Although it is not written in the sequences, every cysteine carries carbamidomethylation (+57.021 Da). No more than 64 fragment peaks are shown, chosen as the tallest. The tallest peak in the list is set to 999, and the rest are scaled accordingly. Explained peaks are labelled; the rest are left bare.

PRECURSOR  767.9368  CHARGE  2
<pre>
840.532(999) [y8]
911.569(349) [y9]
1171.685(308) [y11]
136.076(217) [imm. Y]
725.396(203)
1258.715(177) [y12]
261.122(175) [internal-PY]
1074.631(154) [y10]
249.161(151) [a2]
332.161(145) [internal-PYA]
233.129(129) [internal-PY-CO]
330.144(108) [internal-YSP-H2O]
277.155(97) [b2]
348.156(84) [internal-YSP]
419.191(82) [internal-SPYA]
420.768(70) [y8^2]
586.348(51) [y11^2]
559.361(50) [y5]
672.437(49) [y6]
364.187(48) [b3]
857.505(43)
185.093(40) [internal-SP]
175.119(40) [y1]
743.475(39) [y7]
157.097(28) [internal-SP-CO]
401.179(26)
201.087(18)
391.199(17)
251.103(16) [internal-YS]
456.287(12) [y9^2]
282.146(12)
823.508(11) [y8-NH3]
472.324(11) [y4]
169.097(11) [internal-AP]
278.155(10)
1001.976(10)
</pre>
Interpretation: LYSPYAPALSAILR (confidence 0.99)
PTMs: none | Theoretical neutral mass: 1533.8555 Da | Explained intensity: 92% | Protein's organism: Brucella abortus | Neutral mass: 1533.859 Da

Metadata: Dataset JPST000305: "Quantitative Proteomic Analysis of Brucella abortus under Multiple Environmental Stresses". Sample origin: Brucella abortus. Sample details: strain: 104-M; material: cells. The sample was digested using trypsin. Acquired on Q Exactive.